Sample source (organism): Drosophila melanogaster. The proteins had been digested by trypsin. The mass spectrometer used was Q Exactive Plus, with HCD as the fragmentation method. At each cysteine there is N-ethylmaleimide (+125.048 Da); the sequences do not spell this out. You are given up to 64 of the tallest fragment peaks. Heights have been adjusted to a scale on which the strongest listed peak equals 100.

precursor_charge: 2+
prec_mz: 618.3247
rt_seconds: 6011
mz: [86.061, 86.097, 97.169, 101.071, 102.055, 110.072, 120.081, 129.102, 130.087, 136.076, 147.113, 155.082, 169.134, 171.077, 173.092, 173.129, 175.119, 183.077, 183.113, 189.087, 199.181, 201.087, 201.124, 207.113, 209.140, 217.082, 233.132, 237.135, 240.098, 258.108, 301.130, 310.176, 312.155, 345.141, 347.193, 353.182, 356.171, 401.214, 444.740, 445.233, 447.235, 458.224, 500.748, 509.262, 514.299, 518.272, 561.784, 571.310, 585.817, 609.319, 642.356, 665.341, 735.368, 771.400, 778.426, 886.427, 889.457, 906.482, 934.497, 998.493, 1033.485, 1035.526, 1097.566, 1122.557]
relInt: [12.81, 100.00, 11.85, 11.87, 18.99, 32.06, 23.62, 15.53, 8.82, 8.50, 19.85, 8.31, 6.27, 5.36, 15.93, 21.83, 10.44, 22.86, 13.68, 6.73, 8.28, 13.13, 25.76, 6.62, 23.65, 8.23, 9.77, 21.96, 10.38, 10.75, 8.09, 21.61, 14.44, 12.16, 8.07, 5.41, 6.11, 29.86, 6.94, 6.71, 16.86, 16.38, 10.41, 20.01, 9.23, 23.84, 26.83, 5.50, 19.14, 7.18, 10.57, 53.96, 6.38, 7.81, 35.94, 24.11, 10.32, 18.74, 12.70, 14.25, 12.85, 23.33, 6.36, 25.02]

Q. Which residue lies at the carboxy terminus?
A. Lysine, symbol K.

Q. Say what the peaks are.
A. 147.113 y1 +K, 310.176 y2 +Y, 447.235 y3 +H, 518.272 y4 +A, 665.341 y5 +F, 778.426 y6 +I, 906.482 y7 +Q, 1035.526 y8 +E, 1122.557 y9 +S, 561.784 y9++, 201.124 b2 +LS, 458.224 b4 +EQ, 571.310 b5 +I, 129.102 y1-H2O, 130.087 y1-NH3, 889.457 y7-NH3, 445.233 y7-NH3++, 509.262 y8-H2O++, 183.113 b2-H2O, 312.155 b3-H2O, 771.400 b7-H2O, 173.129 a2, 609.319 p-H2O++, 189.087 internal SE-CO, 217.082 internal SE, 240.098 internal EQ-H2O, 258.108 internal EQ, 301.130 internal HY, 345.141 internal SEQ, 356.171 internal FAH, 86.097 imm L/I, 101.071 imm Q, 102.055 imm E, 110.072 imm H, 120.081 imm F, 136.076 imm Y

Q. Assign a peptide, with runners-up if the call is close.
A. LSEQIFAHYK (99%)

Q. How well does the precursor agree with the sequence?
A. The theoretical value, m/z 618.3246, yields a relative error of +0.2 ppm.